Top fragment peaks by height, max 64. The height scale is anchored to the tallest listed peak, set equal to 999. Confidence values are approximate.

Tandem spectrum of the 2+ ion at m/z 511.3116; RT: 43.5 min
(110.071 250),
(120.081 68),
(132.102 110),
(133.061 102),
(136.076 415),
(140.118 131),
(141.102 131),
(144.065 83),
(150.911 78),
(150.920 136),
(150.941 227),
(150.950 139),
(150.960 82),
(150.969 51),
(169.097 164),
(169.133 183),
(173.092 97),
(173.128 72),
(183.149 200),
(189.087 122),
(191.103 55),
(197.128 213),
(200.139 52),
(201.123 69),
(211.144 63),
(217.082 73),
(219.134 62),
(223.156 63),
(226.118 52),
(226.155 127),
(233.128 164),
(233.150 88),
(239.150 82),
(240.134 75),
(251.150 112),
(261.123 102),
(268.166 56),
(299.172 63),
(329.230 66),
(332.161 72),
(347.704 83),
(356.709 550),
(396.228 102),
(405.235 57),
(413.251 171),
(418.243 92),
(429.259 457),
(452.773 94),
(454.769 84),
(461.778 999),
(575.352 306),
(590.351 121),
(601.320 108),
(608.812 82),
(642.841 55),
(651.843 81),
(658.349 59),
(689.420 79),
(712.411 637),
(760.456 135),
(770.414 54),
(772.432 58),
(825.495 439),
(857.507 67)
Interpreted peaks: {"H immonium": 110.07, "y1": 132.10, "a2": 169.13, "internal PL-CO": 183.15, "b2": 197.13, "y2-H2O": 201.12, "internal PL": 211.14, "y2": 219.13, "internal LH-CO": 223.16, "internal LH": 251.15, "y6-H2O++": 347.70, "y6++": 356.71, "y7++": 413.25, "b4-H2O": 429.26, "y8-H2O++": 452.77, "y8++": 461.78, "y5": 575.35, "y6": 712.41, "y7": 825.50}
Sequence: VPLHSRISL [near certain]
Modified residues: none
Error: +0.6 ppm
Share of listed intensity explained: 53%
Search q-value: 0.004
From protein: Pre-rRNA-processing protein TSR1 homolog (TSR1, Q2NL82)
Protein positions: 88-96
Order not fixed by the main ion series: S5-I7
Probably mixed in: YPAVQKTTL, 2+, precursor 510.79. Ions: y2 233.15, b2 261.12, b3 332.16, y5 590.35, y6 689.42, y7 760.46, y8 857.51

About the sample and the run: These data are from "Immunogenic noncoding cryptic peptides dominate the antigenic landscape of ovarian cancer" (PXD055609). This one is from Homo sapiens. Experimental condition: clinical group: metastatic ovarian cancer; extract: HLA class I immunopeptidome. The peptides were analyzed without enzymatic digestion. Spectra from Orbitrap Eclipse, fragmentation method HCD.